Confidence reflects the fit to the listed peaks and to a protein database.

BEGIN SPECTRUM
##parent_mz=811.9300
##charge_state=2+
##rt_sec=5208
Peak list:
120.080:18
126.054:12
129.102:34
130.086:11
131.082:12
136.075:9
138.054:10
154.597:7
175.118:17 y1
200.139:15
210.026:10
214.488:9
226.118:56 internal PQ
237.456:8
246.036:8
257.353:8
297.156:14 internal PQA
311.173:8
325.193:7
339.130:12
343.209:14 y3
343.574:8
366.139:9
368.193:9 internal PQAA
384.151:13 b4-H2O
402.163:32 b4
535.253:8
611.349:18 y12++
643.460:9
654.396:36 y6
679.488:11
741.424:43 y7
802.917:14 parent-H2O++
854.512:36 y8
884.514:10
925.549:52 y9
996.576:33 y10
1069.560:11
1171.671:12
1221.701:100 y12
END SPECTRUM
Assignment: QDGTPQAALSPLTPAR (0.99)
Modifications: none
Elemental formula: C69H115N21O24
Precursor error: +1.9 ppm
Cleavages seen: 8 of 15
Protein: Smoothelin (SMTN, P53814)
Order taken from the database: Q1-T4, P5-Q6, P11-T13, P14-A15

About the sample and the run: Origin (species): Homo sapiens. Recorded for this sample: material: saphenous vein tissue; clinical group: varicose vein; extract: 4 M guanidine hydrochloride extract. How were the ions fragmented? By HCD.